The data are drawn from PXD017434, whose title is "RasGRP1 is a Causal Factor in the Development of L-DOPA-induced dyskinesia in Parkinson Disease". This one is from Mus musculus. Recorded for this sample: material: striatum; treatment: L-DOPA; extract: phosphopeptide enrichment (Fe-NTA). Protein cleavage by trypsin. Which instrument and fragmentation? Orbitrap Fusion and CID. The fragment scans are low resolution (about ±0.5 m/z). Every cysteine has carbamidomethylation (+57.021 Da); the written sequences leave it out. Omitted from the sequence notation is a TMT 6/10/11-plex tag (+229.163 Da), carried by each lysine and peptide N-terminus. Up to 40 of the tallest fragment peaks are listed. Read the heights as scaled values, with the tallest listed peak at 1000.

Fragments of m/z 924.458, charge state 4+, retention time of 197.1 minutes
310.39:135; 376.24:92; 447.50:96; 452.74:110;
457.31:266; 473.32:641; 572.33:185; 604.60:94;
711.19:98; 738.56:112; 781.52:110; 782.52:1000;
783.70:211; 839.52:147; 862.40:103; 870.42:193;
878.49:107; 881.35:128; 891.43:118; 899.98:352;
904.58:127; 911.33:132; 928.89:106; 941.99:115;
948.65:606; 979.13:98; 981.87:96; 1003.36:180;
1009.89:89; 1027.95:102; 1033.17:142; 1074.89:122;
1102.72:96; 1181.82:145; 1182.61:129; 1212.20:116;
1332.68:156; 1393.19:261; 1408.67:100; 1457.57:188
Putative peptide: VQPPSPLPSSIDS[Phospho]NSS[Phospho]PEEATQFQPIVPK
Estimated confidence: 0.20
Alternative assignments: VQPPSPLPSSIDSNS[Phospho]S[Phospho]PEEATQFQPIVPK [0.20]; VQPPSPLPSSIDSNSS[Phospho]PEEAT[Phospho]QFQPIVPK [0.10]; VQPPSPLPSS[Phospho]IDSNSS[Phospho]PEEATQFQPIVPK [0.05]; something unlisted [0.45]
The fragments leave the site open.
Observed mass: 3693.803 Da
Annotation, assuming the first:
376.24  y1
457.31  b2
473.32  y2
572.33  y3
738.56  b5
782.52  y5
783.70  y5 isotope
891.43  y14-H3PO4^2+
899.98  precursor-H3PO4^4+
948.65  b7
1332.68  b11
1393.19  b23^2+
1457.57  b24^2+